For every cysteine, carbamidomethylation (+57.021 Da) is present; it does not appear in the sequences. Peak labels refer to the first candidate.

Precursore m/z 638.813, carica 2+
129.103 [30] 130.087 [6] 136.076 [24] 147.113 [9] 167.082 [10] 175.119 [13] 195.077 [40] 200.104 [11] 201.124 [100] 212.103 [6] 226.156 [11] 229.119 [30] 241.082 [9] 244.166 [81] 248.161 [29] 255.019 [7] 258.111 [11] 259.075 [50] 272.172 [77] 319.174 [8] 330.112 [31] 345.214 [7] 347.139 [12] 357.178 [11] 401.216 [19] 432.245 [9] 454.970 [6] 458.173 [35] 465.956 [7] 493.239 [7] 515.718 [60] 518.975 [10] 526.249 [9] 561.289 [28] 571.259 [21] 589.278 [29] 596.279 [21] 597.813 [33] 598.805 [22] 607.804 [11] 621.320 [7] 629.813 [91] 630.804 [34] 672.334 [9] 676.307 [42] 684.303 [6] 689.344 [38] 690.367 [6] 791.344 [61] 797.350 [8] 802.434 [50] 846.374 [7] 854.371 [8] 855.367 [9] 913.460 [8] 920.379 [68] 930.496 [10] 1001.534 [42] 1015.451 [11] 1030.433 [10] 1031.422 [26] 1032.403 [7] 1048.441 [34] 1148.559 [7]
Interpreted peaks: y(1)-H2O 129.103; y(1)-NH3 130.087; y(1) 147.113; b(2)-CH4SO 212.103; y(2)-H2O 226.156; y(2) 244.166; b(2)-NH3 259.075; b(3)-NH3 330.112; y(3) 345.214; b(3) 347.139; y(4) 432.245; b(4)-NH3 458.173; y(5) 561.289; b(5)-NH3 571.259; precursor-H2O++ 629.813; y(6) 689.344; y(7) 802.434; y(8)-NH3 913.460; y(8) 930.496; y(9) 1001.534; b(9)-H2O 1015.451; y(10) 1148.559
Candidate peptides:
* QM(ox)AQLQESTPK, probability 99%
Modifications: oxidation on M2
Chemical formula: C52H89N15O20S
Monoisotopic mass: 1275.6129 Da
Matched intensity: 38%
Bonds covered: 10 of 10
Source protein: Protein FAM234B (FAM234B, A2RU67)
Residues: 590-600
Measured neutral mass: 1275.611 Da

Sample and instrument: The sample was taken from Homo sapiens. The data were collected using HCD fragmentation.